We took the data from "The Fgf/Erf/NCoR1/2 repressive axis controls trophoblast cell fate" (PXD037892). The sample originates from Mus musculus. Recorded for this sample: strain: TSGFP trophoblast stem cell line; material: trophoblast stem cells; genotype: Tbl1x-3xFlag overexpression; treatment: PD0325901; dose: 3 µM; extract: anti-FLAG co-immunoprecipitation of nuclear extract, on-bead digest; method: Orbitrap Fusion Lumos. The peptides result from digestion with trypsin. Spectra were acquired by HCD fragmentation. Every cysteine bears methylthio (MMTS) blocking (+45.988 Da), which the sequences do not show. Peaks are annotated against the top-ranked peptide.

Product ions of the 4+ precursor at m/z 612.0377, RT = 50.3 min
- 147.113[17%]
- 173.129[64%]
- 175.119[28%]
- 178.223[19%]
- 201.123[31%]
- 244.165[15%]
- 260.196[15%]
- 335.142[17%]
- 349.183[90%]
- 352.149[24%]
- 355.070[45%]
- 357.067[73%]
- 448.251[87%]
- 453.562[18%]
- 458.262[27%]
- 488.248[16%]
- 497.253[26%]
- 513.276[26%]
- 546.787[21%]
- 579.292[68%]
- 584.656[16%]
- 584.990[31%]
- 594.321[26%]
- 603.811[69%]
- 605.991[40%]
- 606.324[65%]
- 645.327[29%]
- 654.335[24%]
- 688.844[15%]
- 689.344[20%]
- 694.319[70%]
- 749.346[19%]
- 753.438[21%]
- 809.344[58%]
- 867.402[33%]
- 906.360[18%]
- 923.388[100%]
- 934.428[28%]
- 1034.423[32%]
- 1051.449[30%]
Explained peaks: {"y1 +R": 175.119, "y3 +SS": 349.183, "y4 +V": 448.251, "y5 +M": 579.292, "y6 +D": 694.319, "y7 +D": 809.344, "y8 +N": 923.388, "y9 +Q": 1051.449, "b2 +TV": 201.123, "b4 +KE": 458.262, "b9^2+": 497.253, "b10^2+ +V": 546.787, "b11^2+ +N": 603.811, "b12^2+ +T": 654.335, "y8-17": 906.360, "y9-17": 1034.423, "b9-18^2+": 488.248, "b12-18^2+": 645.327, "b13-18^2+": 688.844, "b16-18^2+": 867.402, "a2": 173.129, "b13-18^2+ 13C": 689.344}
Interpretation: TVKEPHAETVNTSQNDDMVSSR 0.99
PTMs: none | Chemical formula: C98H161N31O40S | Calculated monoisotopic mass: 2444.1238 Da | Intensity explained: 65% | Bond coverage: 14 of 21 | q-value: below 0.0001 | From protein: Protein ELYS (Ahctf1, Q8CJF7) | Organism: Mus musculus | Measured neutral mass: 2444.122 Da | Order not shown by the fragments: T1-V2, K3-E4, P5-T9